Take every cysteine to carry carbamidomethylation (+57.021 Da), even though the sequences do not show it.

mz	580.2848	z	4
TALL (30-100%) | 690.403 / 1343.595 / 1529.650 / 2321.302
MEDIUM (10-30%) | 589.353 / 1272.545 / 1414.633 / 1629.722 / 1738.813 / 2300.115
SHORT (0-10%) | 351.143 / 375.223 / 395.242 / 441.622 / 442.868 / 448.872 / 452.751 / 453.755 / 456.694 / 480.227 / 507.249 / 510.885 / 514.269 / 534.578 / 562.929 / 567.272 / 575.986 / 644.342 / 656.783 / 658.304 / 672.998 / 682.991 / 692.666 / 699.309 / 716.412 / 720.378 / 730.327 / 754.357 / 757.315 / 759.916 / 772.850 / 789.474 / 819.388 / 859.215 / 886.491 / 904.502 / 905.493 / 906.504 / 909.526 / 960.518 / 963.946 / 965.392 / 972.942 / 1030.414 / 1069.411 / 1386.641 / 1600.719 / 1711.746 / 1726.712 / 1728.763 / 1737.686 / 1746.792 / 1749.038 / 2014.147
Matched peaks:
y3 375.223
y4 589.353
y5 690.403
y6 789.474
y6++ 395.242
y7 904.502
y7++ 452.751
y13+++ 514.269
y17+++ 692.666
b10 1272.545
b11 1343.595
b12 1414.633
b13 1529.650
y7-H2O 886.491
b12-NH3++ 699.309
b15-H2O 1711.746
b16-NH3++ 963.946
a12 1386.641
Likeliest peptide: NKEDQYEHLDAADVTK(+86.04)VEK
Probability correct: 0.90
Modifications: hydroxyisobutyrylation on K16
Precursor error: +1.2 ppm
Explained intensity: 61%
From protein: Heat shock 70 kDa protein 4 (Hspa4, Q61316)
Precursor neutral mass: 2317.110 Da
Order not shown by the fragments: N1-K2, E3-Y6, E7-D10, V17-K19

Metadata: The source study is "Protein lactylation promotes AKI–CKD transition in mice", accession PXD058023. Species sampled: Mus musculus. The sample: material: kidney. Proteolytic enzyme: trypsin. The instrument used was timsTOF Pro. Fragment m/z values are singly charged equivalents where a charge could be assigned, and as recorded otherwise.